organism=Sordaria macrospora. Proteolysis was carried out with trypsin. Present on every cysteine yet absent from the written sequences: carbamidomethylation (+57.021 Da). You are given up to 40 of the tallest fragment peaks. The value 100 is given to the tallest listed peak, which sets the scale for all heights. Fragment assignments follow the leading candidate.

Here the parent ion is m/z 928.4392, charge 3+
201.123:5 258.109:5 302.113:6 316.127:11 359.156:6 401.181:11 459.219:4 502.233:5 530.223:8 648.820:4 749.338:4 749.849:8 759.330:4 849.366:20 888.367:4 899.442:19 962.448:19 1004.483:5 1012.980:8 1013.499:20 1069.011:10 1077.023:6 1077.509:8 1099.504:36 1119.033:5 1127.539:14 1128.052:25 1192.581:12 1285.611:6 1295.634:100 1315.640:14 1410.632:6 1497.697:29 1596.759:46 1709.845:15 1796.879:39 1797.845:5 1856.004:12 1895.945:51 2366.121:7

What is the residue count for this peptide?
The peptide is 24 residues long.

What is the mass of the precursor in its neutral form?
Computed: 2782.296 Da. Method: (m/z − 1.00728) × 3.

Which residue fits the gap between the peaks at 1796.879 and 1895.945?
That is a gap of 99.066, so it matches valine (V) (residue mass 99.068).

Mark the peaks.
{"849.366": "y7", "962.448": "y8", "1099.504": "y9", "1295.634": "y11", "1497.697": "y13", "749.338": "y13 2+", "1596.759": "y14", "1709.845": "y15", "1796.879": "y16", "1895.945": "y17", "1012.980": "y18 2+", "1077.023": "y19 2+", "1127.539": "y20 2+", "401.181": "b3", "530.223": "b4", "759.330": "b6", "888.367": "b7", "502.233": "y4-H2O", "359.156": "y6-H2O 2+", "1004.483": "y18-NH3 2+", "1119.033": "y20-NH3 2+", "2366.121": "y21-NH3", "201.123": "int. SI", "258.109": "int. QE", "302.113": "int. DW", "316.127": "int. WE"}

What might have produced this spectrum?
VDWETQEVSIVSDPVHLNTNTEDR
Probability: 99%

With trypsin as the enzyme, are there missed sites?
No missed cleavages.

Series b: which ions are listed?
b3, b4, b6 and b7.